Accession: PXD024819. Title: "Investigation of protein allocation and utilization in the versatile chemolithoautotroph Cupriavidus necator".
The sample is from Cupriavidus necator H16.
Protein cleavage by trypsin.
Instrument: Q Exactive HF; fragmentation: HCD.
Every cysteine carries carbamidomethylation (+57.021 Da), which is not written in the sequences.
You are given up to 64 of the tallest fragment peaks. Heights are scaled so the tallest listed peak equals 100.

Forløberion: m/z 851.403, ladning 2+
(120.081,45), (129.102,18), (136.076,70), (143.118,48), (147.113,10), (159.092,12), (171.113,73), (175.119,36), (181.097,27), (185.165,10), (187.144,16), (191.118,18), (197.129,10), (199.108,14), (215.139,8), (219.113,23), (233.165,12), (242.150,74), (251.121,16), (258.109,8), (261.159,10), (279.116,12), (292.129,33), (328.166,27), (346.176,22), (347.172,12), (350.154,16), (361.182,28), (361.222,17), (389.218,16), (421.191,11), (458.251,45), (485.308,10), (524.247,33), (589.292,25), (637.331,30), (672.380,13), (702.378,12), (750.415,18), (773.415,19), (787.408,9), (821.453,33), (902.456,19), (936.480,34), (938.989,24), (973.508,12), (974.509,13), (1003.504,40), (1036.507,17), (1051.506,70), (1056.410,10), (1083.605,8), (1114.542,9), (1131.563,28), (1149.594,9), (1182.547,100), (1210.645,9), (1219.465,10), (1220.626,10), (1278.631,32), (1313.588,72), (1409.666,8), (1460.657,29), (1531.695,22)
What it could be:
* AVAFMMDDALLYGER, confident, 99%
Mods: none
Chemical formula: C75H116N18O23S2
Bonds covered: 12 of 14
Source protein: ABC-type transporter, periplasmic component: PAAT family (H16_A0472, Q0KEE9)
Species: Cupriavidus necator
Observed mass: 1700.791 Da
Ion assignments: 1182.547 = y10 | 242.150 = b3 | 171.113 = b2 | 1313.588 = y11 | 136.076 = imm Y | 1051.506 = y9 | 143.118 = a2 | 120.081 = imm F | 175.119 = y1 | 936.480 = y8 | 821.453 = y7 | 524.247 = y4 | 637.331 = y5 | 1460.657 = y12 | 361.182 = y3 | 219.113 = int AF | 1531.695 = y13 | 750.415 = y6 | 191.118 = int AF-CO | 361.222 = a4 | 350.154 = int AFM | 389.218 = b4 | 251.121 = int FM-CO | 279.116 = int FM